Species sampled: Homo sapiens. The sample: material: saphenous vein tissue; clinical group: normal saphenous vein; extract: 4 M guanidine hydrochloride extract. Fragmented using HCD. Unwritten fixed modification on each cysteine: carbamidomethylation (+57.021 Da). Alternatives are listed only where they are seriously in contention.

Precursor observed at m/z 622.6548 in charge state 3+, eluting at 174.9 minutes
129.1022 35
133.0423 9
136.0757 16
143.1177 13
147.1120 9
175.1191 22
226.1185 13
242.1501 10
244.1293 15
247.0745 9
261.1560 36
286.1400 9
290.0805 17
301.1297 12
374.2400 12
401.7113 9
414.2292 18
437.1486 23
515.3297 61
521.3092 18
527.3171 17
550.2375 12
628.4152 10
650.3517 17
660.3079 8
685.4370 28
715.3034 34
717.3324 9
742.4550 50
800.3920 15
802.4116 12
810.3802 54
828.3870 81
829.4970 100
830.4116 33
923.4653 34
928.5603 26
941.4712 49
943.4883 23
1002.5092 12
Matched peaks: 147.1120 [y1], 261.1560 [y2], 374.2400 [y3], 521.3092 [y4], 650.3517 [y5], 810.3802 [y6], 923.4653 [y7], 247.0745 [b2], 660.3079 [b6], 717.3324 [b7], 830.4116 [b8], 943.4883 [b9], 129.1022 [y1-H2O], 244.1293 [y2-NH3], 802.4116 [a8], 286.1400 [internal DGL], 437.1486 [internal CEF], 550.2375 [internal LCEF], 133.0423 [immonium C(cam)]
Candidate peptides:
1. MDGLKDGIILCEFINK [99%]
Mods: only the fixed ones
Error: -0.1 ppm
Share of listed intensity explained: 38%
Backbone bonds with an ion: 11 of 15
Protein match: Calponin-1 (CNN1, P51911)
Measured neutral mass: 1864.943 Da